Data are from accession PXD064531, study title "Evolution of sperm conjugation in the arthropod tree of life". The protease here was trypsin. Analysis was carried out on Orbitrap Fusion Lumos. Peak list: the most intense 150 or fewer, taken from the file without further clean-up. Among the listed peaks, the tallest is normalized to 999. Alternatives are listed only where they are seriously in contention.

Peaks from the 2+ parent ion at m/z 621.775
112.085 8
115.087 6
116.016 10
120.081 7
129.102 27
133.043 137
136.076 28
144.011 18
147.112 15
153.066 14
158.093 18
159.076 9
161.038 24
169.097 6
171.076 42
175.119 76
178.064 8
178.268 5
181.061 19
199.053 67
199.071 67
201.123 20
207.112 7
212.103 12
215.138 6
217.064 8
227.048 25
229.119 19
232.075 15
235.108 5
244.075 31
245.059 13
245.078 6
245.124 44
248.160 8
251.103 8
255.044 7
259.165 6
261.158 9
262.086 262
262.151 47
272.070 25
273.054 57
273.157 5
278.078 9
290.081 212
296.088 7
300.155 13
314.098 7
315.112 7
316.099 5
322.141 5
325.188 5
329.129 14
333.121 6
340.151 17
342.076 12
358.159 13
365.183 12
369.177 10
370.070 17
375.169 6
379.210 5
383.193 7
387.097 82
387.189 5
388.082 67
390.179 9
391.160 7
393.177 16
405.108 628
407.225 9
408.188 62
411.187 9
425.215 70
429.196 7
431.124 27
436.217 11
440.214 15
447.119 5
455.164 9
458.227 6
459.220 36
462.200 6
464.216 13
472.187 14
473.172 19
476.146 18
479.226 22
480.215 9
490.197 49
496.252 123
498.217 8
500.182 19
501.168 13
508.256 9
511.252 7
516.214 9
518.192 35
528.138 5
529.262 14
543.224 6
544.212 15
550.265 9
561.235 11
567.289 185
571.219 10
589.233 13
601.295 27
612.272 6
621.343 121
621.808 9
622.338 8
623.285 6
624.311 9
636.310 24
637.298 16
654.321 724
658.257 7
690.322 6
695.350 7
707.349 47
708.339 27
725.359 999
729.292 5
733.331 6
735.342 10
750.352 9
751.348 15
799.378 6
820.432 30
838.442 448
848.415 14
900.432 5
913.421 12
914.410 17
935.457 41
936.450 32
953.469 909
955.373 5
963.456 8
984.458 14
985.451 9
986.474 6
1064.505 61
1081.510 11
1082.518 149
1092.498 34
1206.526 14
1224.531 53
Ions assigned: 175.12 y1 +R, 262.15 y2 +S, 425.22 y3 +Y, 496.25 y4 +A, 567.29 y5 +A, 654.32 y6 +S, 725.36 y7 +A, 838.44 y8 +L, 953.47 y9 +D, 1082.52 y10 +E, 290.08 b2 +C(cam)E, 405.11 b3 +D, 518.19 b4 +L, 589.23 b5 +A, 158.09 y1-NH3, 245.12 y2-NH3, 408.19 y3-NH3, 479.23 y4-NH3, 550.27 y5-NH3, 636.31 y6-H2O, 637.30 y6-NH3, 707.35 y7-H2O, 708.34 y7-NH3, 820.43 y8-H2O, 935.46 y9-H2O, 1064.51 y10-H2O, 272.07 b2-H2O, 387.10 b3-H2O, 500.18 b4-H2O, 571.22 b5-H2O, 658.26 b6-H2O, 729.29 b7-H2O, 133.04 a1, 262.09 a2, 490.20 a4, 561.24 a5, 159.08 internal AS, 201.12 internal DL-CO, 207.11 internal AY-CO, 229.12 internal DL, 235.11 internal AY, 245.08 internal ED, 251.10 internal YS, 300.16 internal DLA, 322.14 internal AYS, 340.15 internal EDL-H2O, 358.16 internal EDL, 387.19 internal DLAS, 393.18 internal SAAY, 429.20 internal EDLA, 136.08 imm Y
Suggested sequence: C(cam)EDLASAAYSR - confident
Modifications: carbamidomethylation on C1
Theoretical neutral mass: 1241.5347 Da
Bonds covered: 10 of 10
Protein match: Transferrin-like domain-containing protein (g.39936, A0A1B6FGR9)